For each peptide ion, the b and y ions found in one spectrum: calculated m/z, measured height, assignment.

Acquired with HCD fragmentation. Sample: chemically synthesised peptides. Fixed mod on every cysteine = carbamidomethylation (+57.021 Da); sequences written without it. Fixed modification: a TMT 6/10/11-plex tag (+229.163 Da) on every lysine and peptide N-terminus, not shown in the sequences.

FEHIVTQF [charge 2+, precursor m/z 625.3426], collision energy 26
166.086 3 y1
294.145 20 y2
377.239 2 b1
378.716 60 b4++
395.193 31 y3
428.250 50 b5++
478.774 35 b6++
494.261 6 y4
506.281 10 b2
542.803 43 b7++
607.345 2 y5
643.340 90 b3
756.424 78 b4
855.493 100 b5
956.540 27 b6
1084.599 1 b7

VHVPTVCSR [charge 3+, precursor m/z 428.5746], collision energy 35
175.119 6 y1
233.652 24 b2++
262.151 3 y2
283.187 2 b3++
329.239 42 b1
360.179 25 y6++
422.182 12 y3
466.298 100 b2
521.250 20 y4
565.366 11 b3
622.298 26 y5
719.350 32 y6

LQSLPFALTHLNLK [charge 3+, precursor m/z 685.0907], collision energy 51
343.254 37 b1
376.276 34 y1
471.313 55 b2
489.360 17 y2
558.345 100 b3
603.403 21 y3
671.429 73 b4
716.487 11 y4
768.482 4 b5
853.546 2 y5
915.550 11 b6
986.587 6 b7
1099.671 1 b8